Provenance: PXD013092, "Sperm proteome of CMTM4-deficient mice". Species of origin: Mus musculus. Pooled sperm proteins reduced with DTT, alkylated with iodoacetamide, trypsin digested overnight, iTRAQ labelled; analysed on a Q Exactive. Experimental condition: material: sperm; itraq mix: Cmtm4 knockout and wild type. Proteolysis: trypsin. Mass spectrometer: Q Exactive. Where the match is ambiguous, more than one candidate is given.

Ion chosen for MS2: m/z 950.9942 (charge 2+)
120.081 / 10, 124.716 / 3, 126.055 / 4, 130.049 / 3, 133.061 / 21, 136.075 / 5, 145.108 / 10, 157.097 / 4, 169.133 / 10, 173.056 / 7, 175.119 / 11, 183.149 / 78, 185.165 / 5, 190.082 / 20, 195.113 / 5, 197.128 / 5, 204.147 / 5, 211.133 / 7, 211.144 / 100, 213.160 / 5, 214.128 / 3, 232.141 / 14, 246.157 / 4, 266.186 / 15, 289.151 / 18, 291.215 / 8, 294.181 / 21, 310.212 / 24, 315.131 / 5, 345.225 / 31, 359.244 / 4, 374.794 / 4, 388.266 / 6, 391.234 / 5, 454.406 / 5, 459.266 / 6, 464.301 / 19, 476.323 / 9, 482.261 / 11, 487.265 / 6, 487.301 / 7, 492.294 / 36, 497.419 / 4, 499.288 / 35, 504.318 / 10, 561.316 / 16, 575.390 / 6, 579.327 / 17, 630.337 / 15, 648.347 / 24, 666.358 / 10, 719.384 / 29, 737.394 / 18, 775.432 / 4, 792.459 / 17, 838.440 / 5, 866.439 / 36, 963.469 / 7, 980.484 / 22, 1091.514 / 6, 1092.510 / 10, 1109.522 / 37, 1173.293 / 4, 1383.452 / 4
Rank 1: [iTRAQ4plex]-SLFSSAENEPPVPLVGN
Match confidence: 99%
Modified residues: an iTRAQ 4-plex tag on the N-terminus | Elemental formula: C82[13C]3H133N20[15N]O28 | Monoisotopic mass: 1899.9700 Da | Mass error: +2.0 ppm | Explained intensity: 82% | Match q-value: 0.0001 | From protein: Carbonic anhydrase 3 (Ca3, P16015) | Organism: Mus musculus | Termini: one end was not made by the enzyme | Order taken from the database: P10-V12, P13-L14
Marked peaks: 120.081 -> immonium F | 133.061 -> y1+ | 145.108 -> tag ion | 157.097 -> int(VG) | 169.133 -> int(PV-CO) | 173.056 -> y2-NH3+ | 183.149 -> int(PL-CO) | 185.165 -> int(LV-CO) | 190.082 -> y2+ | 195.113 -> int(PP) | 197.128 -> int(PV) | 204.147 -> a1+ | 211.144 -> int(PL) | 213.160 -> int(LV) | 232.141 -> b1+ | 289.151 -> y3+ | 294.181 -> int(PPV) | 310.212 -> int(VPL) | 315.131 -> int(AEN) | 345.225 -> b2+ | 391.234 -> int(PPVP) | 464.301 -> a3+ | 482.261 -> y5-NH3+ | 492.294 -> b3+ | 499.288 -> y5+ | 504.318 -> int(PPVPL) | 561.316 -> b4-H2O+ | 579.327 -> b4+ | 648.347 -> b5-H2O+ | 666.358 -> b5+ | 719.384 -> b6-H2O+ | 737.394 -> b6+ | 775.432 -> y8-NH3+ | 792.459 -> y8+ | 838.440 -> a7+ | 866.439 -> b7+ | 980.484 -> b8+ | 1091.514 -> b9-H2O+ | 1109.522 -> b9+